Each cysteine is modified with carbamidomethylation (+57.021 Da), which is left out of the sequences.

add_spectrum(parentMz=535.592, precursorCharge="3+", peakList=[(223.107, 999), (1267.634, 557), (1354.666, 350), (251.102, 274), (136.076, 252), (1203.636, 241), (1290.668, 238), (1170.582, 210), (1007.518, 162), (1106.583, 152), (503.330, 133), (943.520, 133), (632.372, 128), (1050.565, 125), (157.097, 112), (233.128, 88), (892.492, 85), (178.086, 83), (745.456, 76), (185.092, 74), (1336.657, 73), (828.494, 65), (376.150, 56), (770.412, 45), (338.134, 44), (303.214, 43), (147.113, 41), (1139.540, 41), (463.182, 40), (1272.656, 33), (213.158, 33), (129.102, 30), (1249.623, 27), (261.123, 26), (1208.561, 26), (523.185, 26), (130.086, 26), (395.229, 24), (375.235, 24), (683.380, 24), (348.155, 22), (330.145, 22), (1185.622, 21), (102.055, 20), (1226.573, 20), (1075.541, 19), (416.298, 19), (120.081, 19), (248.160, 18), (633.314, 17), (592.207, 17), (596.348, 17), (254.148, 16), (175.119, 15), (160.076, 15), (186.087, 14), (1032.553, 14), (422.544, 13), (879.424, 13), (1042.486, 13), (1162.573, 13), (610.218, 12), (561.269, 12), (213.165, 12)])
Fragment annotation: y1 +K 147.113; y2 +R 303.214; y3 +I 416.298; y4 +S 503.330; y5 +E 632.372; y6 +L 745.456; y7 +M(+15.99) 892.492; y8 +D 1007.518; y9 +Y 1170.582; y10 +P 1267.634; y11 +S 1354.666; b2 +SY 251.102; b3 +S 338.134; y1-H2O 129.102; y1-NH3 130.086; y7-CH4SO 828.494; y8-CH4SO 943.520; y9-CH4SO 1106.583; y10-CH4SO 1203.636; y10-H2O 1249.623; y11-CH4SO 1290.668; y11-H2O 1336.657; a2 223.107; int. SP-CO 157.097; int. SP 185.092; int. PY-CO 233.128; int. PY 261.123; int. YSP-H2O 330.145; int. YSP 348.155; int. PYD 376.150; int. SPYD 463.182; int. PYDM(+15.99) 523.185; immonium E 102.055; immonium Y 136.076
Best match: SYSPYDM(+15.99)LESIRK
Posterior probability: 99%
Next best: none
PTMs: oxidation on M7; Backbone bonds with an ion: 11 of 12; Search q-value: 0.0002; Stretches of unproven order: S1-Y2

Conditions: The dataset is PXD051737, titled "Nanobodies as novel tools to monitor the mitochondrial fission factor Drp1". Organism of origin: Homo sapiens. Enzyme used for proteolysis: trypsin. Instrument: Q Exactive HF. Peaks come from MaxQuant's processed lists, in which most multiply charged fragments are given as 1+.